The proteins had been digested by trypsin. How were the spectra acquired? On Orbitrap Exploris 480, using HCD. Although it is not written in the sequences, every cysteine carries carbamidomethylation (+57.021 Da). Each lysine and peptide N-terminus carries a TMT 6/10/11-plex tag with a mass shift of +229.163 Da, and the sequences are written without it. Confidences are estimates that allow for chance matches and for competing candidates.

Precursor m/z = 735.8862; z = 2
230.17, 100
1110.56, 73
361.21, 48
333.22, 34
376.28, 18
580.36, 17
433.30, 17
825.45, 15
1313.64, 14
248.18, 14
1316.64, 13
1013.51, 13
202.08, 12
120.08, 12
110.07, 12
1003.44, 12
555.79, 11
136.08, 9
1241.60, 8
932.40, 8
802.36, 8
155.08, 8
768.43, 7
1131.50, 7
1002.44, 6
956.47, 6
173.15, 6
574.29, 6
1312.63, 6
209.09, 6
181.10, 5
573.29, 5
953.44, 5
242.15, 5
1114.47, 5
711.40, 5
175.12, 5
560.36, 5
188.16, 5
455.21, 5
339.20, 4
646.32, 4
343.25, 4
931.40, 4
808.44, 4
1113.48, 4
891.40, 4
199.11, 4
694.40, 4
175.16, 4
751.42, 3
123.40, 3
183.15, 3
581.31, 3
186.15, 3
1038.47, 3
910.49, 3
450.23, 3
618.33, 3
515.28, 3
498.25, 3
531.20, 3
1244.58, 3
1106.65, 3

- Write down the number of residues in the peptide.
  10 residues in total.

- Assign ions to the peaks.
  376.28 -> y1 | 433.30 -> y2 | 580.36 -> y3 | 711.40 -> y4 | 768.43 -> y5 | 825.45 -> y6 | 1013.51 -> y8 | 1110.56 -> y9 | 555.79 -> y9++ | 361.21 -> b1 | 515.28 -> b3 | 646.32 -> b4 | 1038.47 -> b8 | 333.22 -> a1 | 618.33 -> a4 | 155.08 -> internal PG | 531.20 -> internal PGMGGM | 120.08 -> immonium F | 230.17 -> tag ion

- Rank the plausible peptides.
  {"MPGMGGMFGK": 0.99}